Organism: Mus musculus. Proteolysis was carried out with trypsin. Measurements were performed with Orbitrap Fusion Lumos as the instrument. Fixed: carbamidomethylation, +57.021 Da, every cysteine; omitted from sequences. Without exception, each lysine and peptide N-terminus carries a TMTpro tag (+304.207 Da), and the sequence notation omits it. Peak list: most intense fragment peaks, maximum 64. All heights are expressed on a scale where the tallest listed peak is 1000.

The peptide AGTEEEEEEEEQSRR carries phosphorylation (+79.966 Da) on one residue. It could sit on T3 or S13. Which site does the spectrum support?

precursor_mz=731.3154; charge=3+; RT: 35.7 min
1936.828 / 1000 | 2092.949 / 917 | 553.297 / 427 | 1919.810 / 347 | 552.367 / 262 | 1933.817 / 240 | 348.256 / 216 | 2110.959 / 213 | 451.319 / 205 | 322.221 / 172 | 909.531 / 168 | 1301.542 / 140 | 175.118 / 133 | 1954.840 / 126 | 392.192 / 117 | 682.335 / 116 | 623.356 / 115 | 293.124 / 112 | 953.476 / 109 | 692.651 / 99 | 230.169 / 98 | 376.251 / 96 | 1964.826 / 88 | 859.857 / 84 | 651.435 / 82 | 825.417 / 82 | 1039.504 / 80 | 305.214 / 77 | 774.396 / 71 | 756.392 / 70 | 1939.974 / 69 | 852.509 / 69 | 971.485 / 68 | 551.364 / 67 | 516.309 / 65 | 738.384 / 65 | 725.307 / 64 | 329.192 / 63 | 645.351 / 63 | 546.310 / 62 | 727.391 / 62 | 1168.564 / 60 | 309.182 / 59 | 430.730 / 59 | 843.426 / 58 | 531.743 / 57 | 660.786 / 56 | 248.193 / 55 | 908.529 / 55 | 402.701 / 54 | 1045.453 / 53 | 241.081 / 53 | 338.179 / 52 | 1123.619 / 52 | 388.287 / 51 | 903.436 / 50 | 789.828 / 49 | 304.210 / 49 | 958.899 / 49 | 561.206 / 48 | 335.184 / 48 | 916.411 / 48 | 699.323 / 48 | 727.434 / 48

There is a fit between y8²⁺ at 531.743, y4 at 546.310 and y10²⁺ at 660.786 and T3, and none between y8²⁺ at 531.743, y4 at 546.310 and y10²⁺ at 660.786 and S13. Result: site T3, AGT(ph)EEEEEEEEQSRR.

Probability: 99%
Fragment ions: y1 +R (175.118); y4 +QSR (546.310); y5²⁺ +E (338.179); y6²⁺ +E (402.701); y8²⁺ +EE (531.743); y10²⁺ +EE (660.786); y11²⁺ +E (725.307); y12²⁺ +E (789.828); b1 +A (376.251); y7-NH3 (916.411); y8-NH3 (1045.453); y14-H3PO4²⁺ (859.857); b3-H3PO4 (516.309); b4-H3PO4 (645.351); b5-H3PO4 (774.396); b6-H3PO4 (903.436); a1 (348.256); intact tag (305.214)